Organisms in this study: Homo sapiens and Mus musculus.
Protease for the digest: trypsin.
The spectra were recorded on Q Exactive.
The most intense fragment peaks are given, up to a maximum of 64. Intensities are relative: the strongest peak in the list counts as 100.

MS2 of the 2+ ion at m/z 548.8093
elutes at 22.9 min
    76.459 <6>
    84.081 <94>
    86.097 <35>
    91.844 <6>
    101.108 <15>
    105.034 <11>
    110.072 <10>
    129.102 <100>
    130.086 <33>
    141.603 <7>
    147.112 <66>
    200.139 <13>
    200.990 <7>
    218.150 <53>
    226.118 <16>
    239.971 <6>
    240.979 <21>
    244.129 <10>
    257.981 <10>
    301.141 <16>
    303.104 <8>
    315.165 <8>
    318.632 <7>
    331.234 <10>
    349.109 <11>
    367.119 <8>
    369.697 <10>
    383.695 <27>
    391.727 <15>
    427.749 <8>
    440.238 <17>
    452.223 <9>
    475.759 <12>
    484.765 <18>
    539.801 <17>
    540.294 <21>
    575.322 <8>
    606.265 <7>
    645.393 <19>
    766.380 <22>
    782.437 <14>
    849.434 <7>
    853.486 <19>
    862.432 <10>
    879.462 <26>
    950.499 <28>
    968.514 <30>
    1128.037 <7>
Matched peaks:
147.11  y1 +K
218.15  y2 +A
331.23  y3 +L
645.39  y6 +SNL
782.44  y7 +H
391.73  y7(2+)
853.49  y8 +A
968.51  y9 +D
484.77  y9(2+)
244.13  b2 +KD
315.17  b3 +A
452.22  b4 +H
766.38  b7 +SNL
383.70  b7(2+)
879.46  b8 +L
440.24  b8(2+)
950.50  b9 +A
475.76  b9(2+)
129.10  y1-H2O
130.09  y1-NH3
200.14  y2-H2O
226.12  b2-H2O
862.43  b8-NH3
101.11  a1
539.80  prec-H2O(2+)
540.29  prec-NH3(2+)
84.08  immonium K-NH3
86.10  immonium L/I
110.07  immonium H
Best hit: KDAHSNLLAK - secure
Mods: none | Formula: C47H81N15O15 | Monoisotopic mass: 1095.6037 Da | Matched intensity: 82% | Measured neutral mass: 1095.604 Da | Residues the ladder does not order: S5-L7